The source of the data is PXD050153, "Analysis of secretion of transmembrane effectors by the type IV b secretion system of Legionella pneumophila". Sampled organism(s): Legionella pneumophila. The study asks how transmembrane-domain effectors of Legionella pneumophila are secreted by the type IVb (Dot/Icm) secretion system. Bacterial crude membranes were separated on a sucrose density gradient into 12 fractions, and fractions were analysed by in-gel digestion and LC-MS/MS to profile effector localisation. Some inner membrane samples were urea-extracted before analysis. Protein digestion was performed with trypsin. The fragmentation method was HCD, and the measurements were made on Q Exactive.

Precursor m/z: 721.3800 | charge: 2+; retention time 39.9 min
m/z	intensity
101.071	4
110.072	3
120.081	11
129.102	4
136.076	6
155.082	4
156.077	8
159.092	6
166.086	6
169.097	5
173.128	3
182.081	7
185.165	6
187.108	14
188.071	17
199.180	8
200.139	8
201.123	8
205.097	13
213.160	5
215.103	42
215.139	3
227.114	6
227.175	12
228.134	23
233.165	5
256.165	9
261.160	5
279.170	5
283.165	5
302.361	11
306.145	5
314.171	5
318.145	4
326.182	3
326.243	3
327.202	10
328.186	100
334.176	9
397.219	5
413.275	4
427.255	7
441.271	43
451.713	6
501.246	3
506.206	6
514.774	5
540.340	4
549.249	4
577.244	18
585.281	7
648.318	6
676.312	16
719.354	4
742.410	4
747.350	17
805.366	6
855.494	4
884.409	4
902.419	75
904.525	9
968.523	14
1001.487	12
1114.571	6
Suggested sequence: DVIIVPGYGMAVAH - 0.99
Mods: none
Error: +1.3 ppm
Cleavages seen: 10 of 13
Observed mass: 1440.745 Da
Specificity: one end was not made by the enzyme
Order not fixed by the main ion series: D1-V2, G7-Y8, G9-M10
Fragment ions:
  110.072 imm(H)
  136.076 imm(Y)
  155.082 internal PG
  156.077 y1
  185.165 internal VI-CO
  187.108 a2
  199.180 internal II-CO
  213.160 internal VI
  215.103 b2
  227.114 y2
  227.175 internal II
  318.145 internal PGY
  326.182 y3
  326.243 internal VII
  328.186 b3
  397.219 y4
  413.275 a4
  441.271 b4
  451.713 y9^2
  501.246 y10^2
  506.206 internal PGYGM
  540.340 b5
  577.244 internal PGYGMA
  585.281 y6
  805.366 y8
  902.419 y9
  1001.487 y10
  1114.571 y11